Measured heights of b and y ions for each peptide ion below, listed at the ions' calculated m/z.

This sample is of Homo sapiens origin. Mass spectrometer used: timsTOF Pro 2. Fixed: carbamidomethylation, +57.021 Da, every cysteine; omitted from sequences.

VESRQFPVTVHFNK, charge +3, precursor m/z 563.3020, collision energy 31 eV
<peaks>
[316.150, 70] b3
[373.203, 71] y6^2
[374.193, 100] b6^2
[408.224, 46] y3
[471.264, 63] y8^2
[472.251, 28] b4
[472.253, 50] b8^2
[522.777, 40] b9^2
[545.283, 54] y4
[572.311, 53] b10^2
[600.310, 53] b5
[640.841, 51] b11^2
[644.352, 45] y5
[730.394, 47] y12^2
[745.399, 41] y6
[747.378, 51] b6
[771.397, 42] b13^2
[794.915, 46] y13^2
[844.468, 18] y7
[941.520, 20] y8
[943.500, 28] b8
[1044.547, 31] b9
[1088.589, 56] y9
[1216.647, 5] y10
</peaks>

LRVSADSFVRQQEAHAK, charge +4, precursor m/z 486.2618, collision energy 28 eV
<peaks>
[218.150, 27] y2
[228.650, 27] b4^2
[270.192, 22] b2
[355.209, 29] y3
[369.261, 25] b3
[426.246, 20] y4
[456.293, 13] b4
[484.257, 27] y8^2
[527.330, 33] b5
[533.791, 27] y9^2
[555.289, 21] y5
[566.317, 27] b10^2
[607.325, 34] y10^2
[630.346, 23] b11^2
[642.357, 47] b6
[650.841, 100] y11^2
[683.347, 13] y6
[694.376, 44] b12^2
[708.355, 22] y12^2
[729.389, 21] b7
[876.457, 16] b8
[967.507, 6] y8
</peaks>

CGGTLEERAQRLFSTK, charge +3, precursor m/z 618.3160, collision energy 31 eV
<peaks>
[218.059, 32] b2
[275.081, 36] b3
[376.129, 27] b4
[475.775, 51] y8^2
[489.213, 47] b5
[553.825, 52] y9^2
[618.346, 65] y10^2
[629.802, 42] b11^2
[682.868, 39] y11^2
[739.410, 46] y12^2
[759.878, 44] b13^2
[789.934, 34] y13^2
[803.394, 61] b14^2
[818.444, 100] y14^2
[846.955, 47] y15^2
[853.918, 28] b15^2
</peaks>

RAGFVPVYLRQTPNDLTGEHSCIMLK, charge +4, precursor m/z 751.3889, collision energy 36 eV
<peaks>
[364.216, 85] b7^2
[432.235, 47] b4
[444.725, 76] y7^2
[445.748, 65] b8^2
[502.290, 74] b9^2
[504.321, 34] y4
[509.246, 70] y8^2
[531.304, 60] b5
[537.757, 83] y9^2
[588.281, 85] y10^2
[727.425, 26] b7
[751.384, 31] y6
[759.358, 63] y13^2
[800.441, 32] b14^2
[807.884, 82] y14^2
[857.955, 71] b15^2
[888.443, 34] y7
[914.497, 100] b16^2
[993.531, 23] b18^2
[1017.486, 42] y8
[1058.053, 65] b19^2
[1074.507, 41] y9
[1175.555, 49] y10
</peaks>

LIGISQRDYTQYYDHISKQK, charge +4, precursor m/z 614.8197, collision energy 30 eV
<peaks>
[227.175, 92] b2
[370.724, 17] y6^2
[403.266, 64] y3
[490.298, 52] y4
[509.769, 80] y8^2
[591.301, 100] y9^2
[603.382, 19] y5
[638.338, 75] b11^2
[655.330, 87] y10^2
[705.854, 87] y11^2
[740.441, 48] y6
[855.468, 51] y7
[927.444, 32] b15^2
[986.979, 59] y15^2
[1018.532, 58] y8
[1030.495, 59] y16^2
[1115.548, 78] y18^2
[1147.611, 42] b10
[1181.595, 59] y9
</peaks>

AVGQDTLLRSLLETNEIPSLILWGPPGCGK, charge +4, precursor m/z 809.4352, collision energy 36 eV
<peaks>
[228.134, 45] b3
[364.165, 42] y3
[615.292, 96] y6
[634.372, 69] b12^2
[672.313, 100] y7
[691.368, 77] y13^2
[698.893, 72] b13^2
[798.436, 30] b8
[858.393, 82] y8
[870.960, 89] b16^2
[927.502, 62] b17^2
[954.537, 39] b9
[971.477, 38] y9
[1076.086, 72] b20^2
[1154.653, 55] b11
[1189.171, 63] b22^2
[1197.645, 64] y11
[1382.757, 7] y25^2
</peaks>

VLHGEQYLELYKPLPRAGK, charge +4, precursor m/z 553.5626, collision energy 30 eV
<peaks>
[264.666, 3] y5^2
[275.171, 5] y3
[332.674, 7] b6^2
[350.219, 13] b3
[369.735, 17] y7^2
[407.240, 7] b4
[414.206, 7] b7^2
[431.272, 3] y4
[433.782, 30] y8^2
[470.748, 6] b8^2
[515.314, 20] y9^2
[528.325, 31] y5
[536.283, 30] b5
[571.856, 10] y10^2
[591.811, 6] b10^2
[636.377, 60] y11^2
[641.409, 8] y6
[664.341, 8] b6
[692.919, 37] y12^2
[737.390, 3] b12^2
[738.462, 100] y7
[774.451, 12] y13^2
[785.917, 8] b13^2
[827.405, 17] b7
[838.480, 6] y14^2
[842.459, 7] b14^2
[866.557, 11] y8
[890.985, 4] b15^2
[903.001, 5] y15^2
[931.512, 4] y16^2
[940.489, 4] b8
[1029.620, 10] y9
[1069.531, 5] b9
[1142.704, 9] y10
[1182.615, 4] b10
[1345.679, 7] b11
[1384.831, 3] y12
</peaks>